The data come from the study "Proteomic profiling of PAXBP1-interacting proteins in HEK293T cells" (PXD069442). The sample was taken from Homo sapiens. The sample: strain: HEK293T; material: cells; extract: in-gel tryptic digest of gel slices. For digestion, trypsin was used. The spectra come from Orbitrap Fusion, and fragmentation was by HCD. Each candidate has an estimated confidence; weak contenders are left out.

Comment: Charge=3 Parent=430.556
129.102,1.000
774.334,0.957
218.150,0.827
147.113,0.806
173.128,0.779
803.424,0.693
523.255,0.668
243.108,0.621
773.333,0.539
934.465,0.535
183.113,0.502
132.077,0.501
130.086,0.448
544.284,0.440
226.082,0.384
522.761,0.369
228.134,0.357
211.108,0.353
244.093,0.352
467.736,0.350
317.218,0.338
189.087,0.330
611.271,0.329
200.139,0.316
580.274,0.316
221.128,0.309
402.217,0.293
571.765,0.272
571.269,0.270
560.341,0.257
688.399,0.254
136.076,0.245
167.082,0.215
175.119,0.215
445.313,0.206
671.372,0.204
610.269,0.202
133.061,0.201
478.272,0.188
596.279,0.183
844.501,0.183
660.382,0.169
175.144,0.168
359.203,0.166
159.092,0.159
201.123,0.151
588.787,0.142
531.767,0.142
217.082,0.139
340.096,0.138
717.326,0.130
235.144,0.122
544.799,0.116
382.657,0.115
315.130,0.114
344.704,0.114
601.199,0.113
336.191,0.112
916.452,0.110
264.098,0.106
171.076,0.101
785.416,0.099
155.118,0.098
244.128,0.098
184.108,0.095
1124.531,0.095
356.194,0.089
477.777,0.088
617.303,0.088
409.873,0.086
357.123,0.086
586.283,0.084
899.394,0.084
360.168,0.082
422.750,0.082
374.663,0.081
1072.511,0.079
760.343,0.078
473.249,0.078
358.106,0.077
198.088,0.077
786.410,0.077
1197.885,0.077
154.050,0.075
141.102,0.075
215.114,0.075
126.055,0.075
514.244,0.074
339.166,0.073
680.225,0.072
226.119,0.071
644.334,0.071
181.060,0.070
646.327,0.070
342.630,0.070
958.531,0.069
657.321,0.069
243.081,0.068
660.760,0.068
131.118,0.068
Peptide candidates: {"LNQMDQDKVAK": 0.99}
PTMs: none
Formula: C53H92N16O19S
Calculated monoisotopic mass: 1288.6445 Da
Share of listed intensity explained: 43%
Bonds covered: 10 of 10
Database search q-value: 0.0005
Protein's organism: Homo sapiens
Assigned peaks: 147.113 = y1, 218.150 = y2, 317.218 = y3, 445.313 = y4, 560.341 = y5, 688.399 = y6, 344.704 = y6 2+, 803.424 = y7, 402.217 = y7 2+, 934.465 = y8, 467.736 = y8 2+, 531.767 = y9 2+, 588.787 = y10 2+, 228.134 = b2, 356.194 = b3, 1072.511 = b9, 129.102 = y1-H2O, 130.086 = y1-NH3, 201.123 = y2-NH3, 671.372 = y6-NH3, 336.191 = y6-NH3 2+, 785.416 = y7-H2O, 916.452 = y8-H2O, 522.761 = y9-H2O 2+, 523.255 = y9-NH3 2+, 580.274 = y10-NH3 2+, 211.108 = b2-NH3, 339.166 = b3-NH3, 200.139 = a2